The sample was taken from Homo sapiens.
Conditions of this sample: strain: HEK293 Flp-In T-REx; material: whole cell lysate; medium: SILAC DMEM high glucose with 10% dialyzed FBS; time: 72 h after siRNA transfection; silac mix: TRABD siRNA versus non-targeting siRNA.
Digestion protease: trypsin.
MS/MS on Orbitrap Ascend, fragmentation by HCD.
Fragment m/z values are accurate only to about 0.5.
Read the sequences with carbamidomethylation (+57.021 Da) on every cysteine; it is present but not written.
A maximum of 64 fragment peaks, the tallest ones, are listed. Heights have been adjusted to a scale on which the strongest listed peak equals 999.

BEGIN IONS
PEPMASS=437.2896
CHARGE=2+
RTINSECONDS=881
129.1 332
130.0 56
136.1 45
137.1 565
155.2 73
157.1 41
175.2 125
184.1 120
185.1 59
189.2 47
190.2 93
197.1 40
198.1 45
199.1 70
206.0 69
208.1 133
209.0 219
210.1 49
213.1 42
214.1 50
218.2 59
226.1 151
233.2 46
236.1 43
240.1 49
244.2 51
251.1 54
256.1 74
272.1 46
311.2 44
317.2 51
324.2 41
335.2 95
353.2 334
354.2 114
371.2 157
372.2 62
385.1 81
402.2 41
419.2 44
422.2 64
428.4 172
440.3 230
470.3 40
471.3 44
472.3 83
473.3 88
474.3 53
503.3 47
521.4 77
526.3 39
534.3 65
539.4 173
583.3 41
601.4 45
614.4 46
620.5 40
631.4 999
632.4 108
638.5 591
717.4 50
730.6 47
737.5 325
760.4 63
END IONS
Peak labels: 137.1 y1-H2O, 155.2 y1, 218.2 b2-H2O, 256.1 y2, 335.2 b3 or y3-H2O, 353.2 y3, 354.2 y3 isotope, 428.4 precursor-H2O++, 440.3 y4, 503.3 b5-H2O, 539.4 y5, 601.4 b6-NH3, 620.5 y6-H2O, 638.5 y6, 737.5 y7
Leading candidate: K[+8.0142]VVVSPTK[+8.0142] 99%
Formula: C27[13C]12H72N6[15N]4O11
Monoisotopic mass: 872.5666 Da
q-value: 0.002
Precursor neutral mass: 872.565 Da